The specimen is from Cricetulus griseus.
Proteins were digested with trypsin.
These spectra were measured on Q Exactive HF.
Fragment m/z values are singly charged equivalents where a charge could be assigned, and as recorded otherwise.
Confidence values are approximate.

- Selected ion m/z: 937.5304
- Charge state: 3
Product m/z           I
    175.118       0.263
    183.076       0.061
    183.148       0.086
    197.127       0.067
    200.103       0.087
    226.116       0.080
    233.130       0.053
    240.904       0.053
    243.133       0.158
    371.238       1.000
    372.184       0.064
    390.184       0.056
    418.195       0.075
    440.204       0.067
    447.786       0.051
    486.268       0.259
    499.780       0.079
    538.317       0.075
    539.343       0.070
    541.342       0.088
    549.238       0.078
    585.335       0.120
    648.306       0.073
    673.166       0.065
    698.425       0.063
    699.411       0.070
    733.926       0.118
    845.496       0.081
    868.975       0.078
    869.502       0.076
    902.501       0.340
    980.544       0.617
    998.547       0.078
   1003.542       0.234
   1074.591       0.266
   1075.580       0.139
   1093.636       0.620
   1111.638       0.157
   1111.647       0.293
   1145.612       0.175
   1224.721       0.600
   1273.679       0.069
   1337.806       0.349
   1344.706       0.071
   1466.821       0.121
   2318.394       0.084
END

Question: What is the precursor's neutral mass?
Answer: The m/z less the proton mass (1.00728), all multiplied by 3, is 2809.569 Da.

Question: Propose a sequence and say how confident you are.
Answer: RGLLTPSTATLLLEAQAATGFLVDPVR
How sure: 0.99
Other possibilities: nothing close

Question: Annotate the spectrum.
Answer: [(175.118, "y1 +R"), (371.238, "y3 +PV"), (486.268, "y4 +D"), (585.335, "y5 +V"), (698.425, "y6 +L"), (845.496, "y7 +F"), (902.501, "y8 +G"), (1003.542, "y9 +T"), (1074.591, "y10 +A"), (1145.612, "y11 +A"), (1273.679, "y12 +Q"), (1344.706, "y13 +A"), (541.342, "b5"), (998.547, "b10"), (499.780, "b10^2+"), (1111.647, "b11 +L"), (1224.721, "b12 +L"), (1337.806, "b13 +L"), (1466.821, "b14 +E"), (733.926, "b14^2+"), (980.544, "b10-H2O"), (1093.636, "b11-H2O"), (197.127, "PV internal"), (200.103, "AQ internal"), (243.133, "LE internal"), (372.184, "QAAT internal")]

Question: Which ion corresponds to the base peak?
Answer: Peak at m/z 371.238, assigned y3: the last 3 residues (PVR), charge 1+.

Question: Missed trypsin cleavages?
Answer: The count is 1, after R1.